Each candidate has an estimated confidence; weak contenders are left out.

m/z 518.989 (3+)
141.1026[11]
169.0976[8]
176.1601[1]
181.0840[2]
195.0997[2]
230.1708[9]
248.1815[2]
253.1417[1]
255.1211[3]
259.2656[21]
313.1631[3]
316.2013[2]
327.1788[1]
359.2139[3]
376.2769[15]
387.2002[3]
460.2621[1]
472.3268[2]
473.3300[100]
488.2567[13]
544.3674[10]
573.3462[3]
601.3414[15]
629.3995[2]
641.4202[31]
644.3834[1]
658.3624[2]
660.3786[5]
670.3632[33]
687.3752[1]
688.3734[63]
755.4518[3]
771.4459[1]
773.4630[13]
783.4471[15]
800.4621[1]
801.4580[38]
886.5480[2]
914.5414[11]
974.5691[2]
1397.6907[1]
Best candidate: [+229.1629]-EELSLLPAPK[+229.1629], 0.99
Modified residues: a TMT 6/10/11-plex tag on the N-terminus and a TMT 6/10/11-plex tag on K10; Calculated monoisotopic mass: 1553.9434 Da; Bond coverage: 9 of 9; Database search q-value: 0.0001; Neutral mass: 1553.945 Da; Residues the ladder does not order: none
Peak assignments:
141.1026,PA-28 internal
169.0976,PA internal
230.1708,whole tag
359.2139,b1
376.2769,y1
460.2621,a2
473.3300,y2
488.2567,b2
544.3674,y3
573.3462,a3
601.3414,b3
641.4202,y4
660.3786,a4
670.3632,b4-18
688.3734,b4
773.4630,a5
783.4471,b5-18
801.4580,b5
886.5480,a6
914.5414,b6

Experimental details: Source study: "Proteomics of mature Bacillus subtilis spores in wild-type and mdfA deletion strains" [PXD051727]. Species sampled: Bacillus subtilis PY79. Sample conditions: strain: PY79; material: mature spores; extract: high pH reversed-phase peptide fraction; fraction: 4. Proteins were subjected to digestion with trypsin. Recorded on Orbitrap Fusion.